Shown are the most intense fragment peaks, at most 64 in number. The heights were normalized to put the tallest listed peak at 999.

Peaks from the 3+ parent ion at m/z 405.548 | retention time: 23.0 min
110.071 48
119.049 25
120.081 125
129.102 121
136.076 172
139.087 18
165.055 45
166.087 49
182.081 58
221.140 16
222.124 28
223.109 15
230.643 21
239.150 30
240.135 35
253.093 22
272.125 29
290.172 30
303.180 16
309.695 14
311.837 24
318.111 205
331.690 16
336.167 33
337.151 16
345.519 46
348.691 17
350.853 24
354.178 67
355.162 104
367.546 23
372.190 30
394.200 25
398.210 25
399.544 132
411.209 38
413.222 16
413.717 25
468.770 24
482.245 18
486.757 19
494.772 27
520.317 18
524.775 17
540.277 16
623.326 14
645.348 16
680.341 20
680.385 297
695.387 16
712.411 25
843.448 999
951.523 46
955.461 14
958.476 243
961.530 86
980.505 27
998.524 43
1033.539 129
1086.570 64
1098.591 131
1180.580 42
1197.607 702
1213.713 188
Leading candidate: QKDFRRTTY
Probability correct: 99%
PTMs: none
Backbone bonds with an ion: 6 of 8
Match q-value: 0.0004
Organism: Homo sapiens
Precursor neutral mass: 1213.622 Da
Residues the ladder does not order: R6-T8
Peak identities: y6 843.448, y7 958.476, imm Y 136.076, parent-H2O³⁺ 399.544, b2-H2O²⁺ 120.081, b3-NH3 355.162, b3-H2O 354.178, y8 1086.570, y1 182.081, b2-NH3 240.135, b2-H2O 239.150, b3 372.190, y6-NH3²⁺ 413.717, y5²⁺ 348.691, y4 540.277, y6-H2O²⁺ 413.222

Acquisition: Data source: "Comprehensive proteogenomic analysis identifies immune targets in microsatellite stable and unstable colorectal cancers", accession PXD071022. The biological source of the sample is Homo sapiens. Sample conditions: material: primary tumor tissue (colon); clinical group: colorectal adenocarcinoma; extract: HLA class I peptides (W6/32 immunoprecipitation). Was there a digestion step? No, the peptides were measured without protease treatment. For these measurements the instrument was Orbitrap Ascend.